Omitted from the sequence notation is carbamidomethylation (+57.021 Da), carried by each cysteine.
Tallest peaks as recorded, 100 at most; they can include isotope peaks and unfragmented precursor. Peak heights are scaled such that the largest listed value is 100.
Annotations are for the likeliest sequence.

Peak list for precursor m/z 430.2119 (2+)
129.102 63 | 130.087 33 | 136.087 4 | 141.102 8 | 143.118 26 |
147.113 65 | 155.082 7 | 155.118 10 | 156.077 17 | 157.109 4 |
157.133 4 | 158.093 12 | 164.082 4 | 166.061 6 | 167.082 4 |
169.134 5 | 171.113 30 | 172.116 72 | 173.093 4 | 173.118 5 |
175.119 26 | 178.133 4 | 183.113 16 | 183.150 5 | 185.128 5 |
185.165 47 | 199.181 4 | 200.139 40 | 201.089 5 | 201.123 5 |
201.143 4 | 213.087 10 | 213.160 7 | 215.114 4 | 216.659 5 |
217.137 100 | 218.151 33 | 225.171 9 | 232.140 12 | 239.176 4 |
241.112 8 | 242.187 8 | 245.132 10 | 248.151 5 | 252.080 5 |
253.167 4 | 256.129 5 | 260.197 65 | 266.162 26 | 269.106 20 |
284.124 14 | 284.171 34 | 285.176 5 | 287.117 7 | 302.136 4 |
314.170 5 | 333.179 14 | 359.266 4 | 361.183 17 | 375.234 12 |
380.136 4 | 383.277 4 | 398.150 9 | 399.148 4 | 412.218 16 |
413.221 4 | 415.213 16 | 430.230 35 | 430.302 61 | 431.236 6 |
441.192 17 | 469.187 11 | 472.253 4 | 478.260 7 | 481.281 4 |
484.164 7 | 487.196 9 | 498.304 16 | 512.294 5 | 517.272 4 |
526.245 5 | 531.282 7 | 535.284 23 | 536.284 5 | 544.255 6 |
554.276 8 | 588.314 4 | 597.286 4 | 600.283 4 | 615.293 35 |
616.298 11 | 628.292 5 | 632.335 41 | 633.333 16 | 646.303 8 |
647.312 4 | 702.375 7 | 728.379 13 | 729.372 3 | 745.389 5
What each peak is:
  217.137 a2
  147.113 y1
  129.102 y1-H2O
  615.293 y5
  284.171 y2
  130.087 y1-NH3
  266.162 y2-H2O
  415.213 y3
  728.379 y6
  616.298 y5 iso1
  469.187 AEMH internal
  245.132 b2
  398.150 EMH internal
  544.255 y4
  285.176 y2 iso1
  526.245 y4-H2O
  314.170 LAE internal
  597.286 y5-H2O
Putative peptide: MLAEMHK [99%]
Mods: none
Formula: C36H62N10O10S2
Mass error: +0.1 ppm
Matched intensity: 31%
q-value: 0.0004
Source protein: Cysteine--tRNA ligase (cysS, B4F1M6)
Position in protein: 92-98
Organism: Proteus mirabilis
Observed mass: 858.409 Da
Order not shown by the fragments: none

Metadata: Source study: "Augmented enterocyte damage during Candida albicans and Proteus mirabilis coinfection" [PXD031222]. The study's record names Candida albicans and Proteus mirabilis HI4320. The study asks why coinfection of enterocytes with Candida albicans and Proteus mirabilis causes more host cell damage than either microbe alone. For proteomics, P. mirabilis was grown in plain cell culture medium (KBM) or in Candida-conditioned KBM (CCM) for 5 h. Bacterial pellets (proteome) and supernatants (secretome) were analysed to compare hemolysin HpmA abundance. Proteins were subjected to digestion with trypsin. For these measurements the instrument was Q Exactive HF.